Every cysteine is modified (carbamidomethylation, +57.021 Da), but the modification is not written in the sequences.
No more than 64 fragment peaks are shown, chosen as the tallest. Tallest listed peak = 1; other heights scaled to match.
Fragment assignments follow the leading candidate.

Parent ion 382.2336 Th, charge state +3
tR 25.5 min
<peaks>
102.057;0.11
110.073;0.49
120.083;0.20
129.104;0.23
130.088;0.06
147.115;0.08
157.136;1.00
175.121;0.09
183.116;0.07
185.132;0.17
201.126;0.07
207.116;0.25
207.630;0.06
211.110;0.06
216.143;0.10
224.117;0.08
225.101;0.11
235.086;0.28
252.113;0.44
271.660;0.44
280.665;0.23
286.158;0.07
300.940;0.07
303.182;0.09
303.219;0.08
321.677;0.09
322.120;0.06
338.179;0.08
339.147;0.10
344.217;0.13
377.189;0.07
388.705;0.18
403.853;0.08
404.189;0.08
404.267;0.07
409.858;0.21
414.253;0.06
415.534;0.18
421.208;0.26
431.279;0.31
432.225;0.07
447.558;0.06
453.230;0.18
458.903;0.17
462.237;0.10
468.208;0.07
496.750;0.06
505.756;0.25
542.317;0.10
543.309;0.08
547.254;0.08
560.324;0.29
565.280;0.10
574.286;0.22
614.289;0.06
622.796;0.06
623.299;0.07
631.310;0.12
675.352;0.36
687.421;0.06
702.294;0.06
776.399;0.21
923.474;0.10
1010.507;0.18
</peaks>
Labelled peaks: y1 (175.121), y2 (303.219), y3 (404.267), y6 (687.421), y6(2+) (344.217), b6(2+) (321.677)
Interpretation: TKDLPSVTKR
Estimated probability: 90%
Mods: none
Molecular formula: C49H89N15O16
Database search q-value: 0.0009
From protein: Bifunctional protein FolD (folD, A0A1D2L758)
Observed mass: 1143.679 Da

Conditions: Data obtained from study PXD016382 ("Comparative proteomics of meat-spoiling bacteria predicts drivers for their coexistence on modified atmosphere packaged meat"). The sample: material: bacterial cells; medium: meat simulation medium; time: exponential growth phase. Enzyme: trypsin. Instrument = Q Exactive HF-X; fragmentation = HCD.